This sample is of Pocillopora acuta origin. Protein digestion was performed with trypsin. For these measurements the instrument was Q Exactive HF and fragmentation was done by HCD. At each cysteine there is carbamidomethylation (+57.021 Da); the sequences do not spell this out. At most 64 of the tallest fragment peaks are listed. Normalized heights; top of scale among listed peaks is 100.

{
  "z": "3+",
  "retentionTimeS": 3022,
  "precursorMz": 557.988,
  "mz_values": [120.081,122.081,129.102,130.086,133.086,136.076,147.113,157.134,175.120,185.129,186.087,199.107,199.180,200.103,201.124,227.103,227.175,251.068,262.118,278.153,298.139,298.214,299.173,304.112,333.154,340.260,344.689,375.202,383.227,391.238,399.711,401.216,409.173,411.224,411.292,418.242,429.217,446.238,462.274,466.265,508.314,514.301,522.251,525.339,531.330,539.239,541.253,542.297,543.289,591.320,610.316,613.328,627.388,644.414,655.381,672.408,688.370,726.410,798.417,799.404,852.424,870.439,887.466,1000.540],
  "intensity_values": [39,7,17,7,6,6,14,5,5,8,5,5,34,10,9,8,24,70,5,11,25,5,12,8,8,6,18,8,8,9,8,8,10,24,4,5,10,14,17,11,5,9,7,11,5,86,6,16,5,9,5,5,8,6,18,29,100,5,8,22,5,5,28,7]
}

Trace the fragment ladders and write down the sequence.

Neutral mass 1670.942 Da (precursor m/z 557.988, 3+).

The y series is read from the C-terminus and starts from water plus a proton (19.018):
y1 147.113: +128.095 = K
y2 278.153: +131.040 = M
y3 391.238: +113.085 = L/I
y4 462.274: +71.036 = A
y5 591.320: +129.046 = E
y6 688.370: +97.050 = P
y8 887.466: +199.096 = a mass that would fit A + Q
Between the last y ion and the whole peptide (MH+): 784.48 = an unread stretch

Reading from the N-terminal end, the b series starts at a proton (1.007):
b2 227.175: +226.168 = a mass that would fit L/I + L/I
b3 340.260: +113.085 = L/I
b4 411.292: +71.032 = A
b5 525.339: +114.047 = N
b6 672.408: +147.069 = F

The complement of y 887.466 lies 113.08 from b 672.408: L/I

Partial sequence: (226.168 Da)LANFL(199.096 Da)PEALMK. Any L could be I.

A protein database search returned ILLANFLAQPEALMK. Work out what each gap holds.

226.168 = IL (calculated 226.168)
199.096 = AQ (calculated 199.096)
The peptide's calculated mass is 1670.943 Da.

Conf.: 99%
Ions assigned: 120.081 imm. F; 129.102 y1-H2O; 130.086 y1-NH3; 147.113 y1; 157.134 internal LA-CO; 185.129 internal LA; 186.087 internal AN; 199.107 internal PE-CO; 199.180 a2; 200.103 internal AQ; 227.103 internal PE; 227.175 b2; 262.118 internal NF; 278.153 y2; 298.139 internal PEA; 298.214 internal LLA; 299.173 internal LAN; 333.154 internal ANF; 340.260 b3; 344.689 y6^2+; 375.202 internal NFL; 391.238 y3; 399.711 y7-H2O^2+; 411.224 internal PEAL; 411.292 b4; 446.238 internal LANF; 462.274 y4; 508.314 b5-NH3; 525.339 b5; 591.320 y5; 644.414 a6; 655.381 b6-NH3; 672.408 b6; 688.370 y6; 798.417 y7-H2O; 799.404 y7-NH3; 870.439 y8-NH3; 887.466 y8